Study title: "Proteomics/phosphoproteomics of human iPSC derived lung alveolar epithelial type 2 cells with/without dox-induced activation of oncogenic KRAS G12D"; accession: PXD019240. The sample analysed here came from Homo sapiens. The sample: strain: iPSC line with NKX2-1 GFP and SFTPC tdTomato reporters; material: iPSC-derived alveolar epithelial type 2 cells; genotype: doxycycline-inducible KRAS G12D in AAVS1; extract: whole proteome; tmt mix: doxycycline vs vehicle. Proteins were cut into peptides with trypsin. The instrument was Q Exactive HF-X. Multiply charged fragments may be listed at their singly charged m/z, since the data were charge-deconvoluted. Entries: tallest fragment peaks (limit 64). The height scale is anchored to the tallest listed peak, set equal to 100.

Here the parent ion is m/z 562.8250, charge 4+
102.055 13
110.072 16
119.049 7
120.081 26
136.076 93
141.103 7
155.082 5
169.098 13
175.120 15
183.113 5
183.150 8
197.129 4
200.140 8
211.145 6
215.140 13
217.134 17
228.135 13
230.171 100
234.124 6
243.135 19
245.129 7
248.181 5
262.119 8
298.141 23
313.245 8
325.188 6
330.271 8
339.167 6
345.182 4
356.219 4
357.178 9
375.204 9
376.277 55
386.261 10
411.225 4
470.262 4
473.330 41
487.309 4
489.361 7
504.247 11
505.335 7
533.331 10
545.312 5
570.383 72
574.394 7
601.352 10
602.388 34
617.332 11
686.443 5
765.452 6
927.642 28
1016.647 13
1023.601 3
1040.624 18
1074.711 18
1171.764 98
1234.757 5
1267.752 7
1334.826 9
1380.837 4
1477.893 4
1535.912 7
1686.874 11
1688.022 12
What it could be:
1. IEINFPAEYPFK(tmt)PPK(tmt) (99%)
Formula: C104[13C]8H168N20[15N]2O26; Monoisotopic mass: 2247.2709 Da; Bond coverage: 11 of 14; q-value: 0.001; Species: Homo sapiens; Neutral mass: 2247.271 Da; Order not fixed by the main ion series: I1-E2, P6-E8
Peak labels:
102.055 13 imm E
110.072 16 none
119.049 7 none
120.081 26 imm F
136.076 93 imm Y
141.103 7 PA-CO internal
155.082 5 none
169.098 13 PA internal
175.120 15 none
183.113 5 none
183.150 8 none
197.129 4 none
200.140 8 IN-CO internal
211.145 6 none
215.140 13 a2
217.134 17 FP-CO internal
228.135 13 IN internal
230.171 100 tag ion
234.124 6 NF-CO internal
243.135 19 b2
245.129 7 FP internal
248.181 5 none
262.119 8 NF internal
298.141 23 PAE internal
313.245 8 none
325.188 6 none
330.271 8 none
339.167 6 EIN-H2O internal
345.182 4 none
356.219 4 b3
357.178 9 EIN internal
375.204 9 INF internal
376.277 55 y1
386.261 10 none
411.225 4 none
470.262 4 b4
473.330 41 y2
487.309 4 none
489.361 7 none
504.247 11 EINF internal
505.335 7 FK(tmt) internal
533.331 10 none
545.312 5 none
570.383 72 y3
574.394 7 none
601.352 10 none
602.388 34 PFK(tmt) internal
617.332 11 b5
686.443 5 none
765.452 6 YPFK(tmt) internal
927.642 28 y4
1016.647 13 none
1023.601 3 none
1040.624 18 none
1074.711 18 y5
1171.764 98 y6
1234.757 5 none
1267.752 7 none
1334.826 9 y7
1380.837 4 none
1477.893 4 none
1535.912 7 none
1686.874 11 none
1688.022 12 none